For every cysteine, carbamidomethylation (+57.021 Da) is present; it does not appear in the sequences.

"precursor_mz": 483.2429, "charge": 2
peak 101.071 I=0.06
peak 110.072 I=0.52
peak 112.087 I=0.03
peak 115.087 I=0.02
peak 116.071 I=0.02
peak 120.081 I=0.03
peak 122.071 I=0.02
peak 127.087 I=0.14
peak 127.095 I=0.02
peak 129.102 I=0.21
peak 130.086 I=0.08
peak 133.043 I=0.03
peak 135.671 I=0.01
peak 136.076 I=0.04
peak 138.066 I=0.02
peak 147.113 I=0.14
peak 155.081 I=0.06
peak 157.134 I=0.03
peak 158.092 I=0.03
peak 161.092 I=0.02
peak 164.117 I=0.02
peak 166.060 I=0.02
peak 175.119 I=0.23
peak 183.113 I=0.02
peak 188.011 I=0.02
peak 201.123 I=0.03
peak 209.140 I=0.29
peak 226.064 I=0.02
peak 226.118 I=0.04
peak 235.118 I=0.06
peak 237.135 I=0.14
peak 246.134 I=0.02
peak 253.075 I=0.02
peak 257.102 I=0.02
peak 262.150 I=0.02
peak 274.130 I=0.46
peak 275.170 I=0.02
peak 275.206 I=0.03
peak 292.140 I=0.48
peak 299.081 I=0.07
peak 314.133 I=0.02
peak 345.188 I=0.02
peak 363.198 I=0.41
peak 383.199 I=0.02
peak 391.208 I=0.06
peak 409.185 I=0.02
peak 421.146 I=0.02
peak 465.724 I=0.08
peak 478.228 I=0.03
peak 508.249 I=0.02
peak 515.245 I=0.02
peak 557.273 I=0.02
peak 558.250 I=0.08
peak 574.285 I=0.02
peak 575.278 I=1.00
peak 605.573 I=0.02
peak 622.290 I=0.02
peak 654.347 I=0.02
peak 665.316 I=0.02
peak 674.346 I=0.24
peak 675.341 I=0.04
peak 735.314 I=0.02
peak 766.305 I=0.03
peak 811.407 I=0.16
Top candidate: GPHVPDTSR [almost certain]
PTMs: none
Error: -1.4 ppm
Bond coverage: 7 of 8
From protein: threonine--tRNA ligase (NCU02380, V5IKE8)
Protein's organism: Neurospora crassa
Order taken from the database: G1-P2
Interpreted peaks: 110.07 [imm(H)]; 112.09 [imm(R-NH3)]; 127.09 [a(2)]; 155.08 [b(2)]; 158.09 [y(1)-NH3]; 175.12 [y(1)]; 209.14 [internal-HV-CO]; 235.12 [internal-PH]; 237.14 [internal-HV]; 262.15 [y(2)]; 274.13 [b(3)-H2O]; 292.14 [b(3)]; 314.13 [internal-PDT]; 345.19 [y(3)-H2O]; 363.20 [y(3)]; 391.21 [b(4)]; 478.23 [y(4)]; 557.27 [y(5)-H2O]; 558.25 [y(5)-NH3]; 575.28 [y(5)]; 674.35 [y(6)]; 811.41 [y(7)]

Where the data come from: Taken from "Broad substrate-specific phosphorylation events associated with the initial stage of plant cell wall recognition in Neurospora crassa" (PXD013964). Material from Neurospora crassa was analysed. The sample: strain: FGSC 2489; genotype: wild type; medium: Vogel's salts, pre-grown on 2% sucrose; treatment: glucomannodextrins; dose: 2 mM; time: 2 minute. The protease here was trypsin. MS/MS acquired on Q Exactive.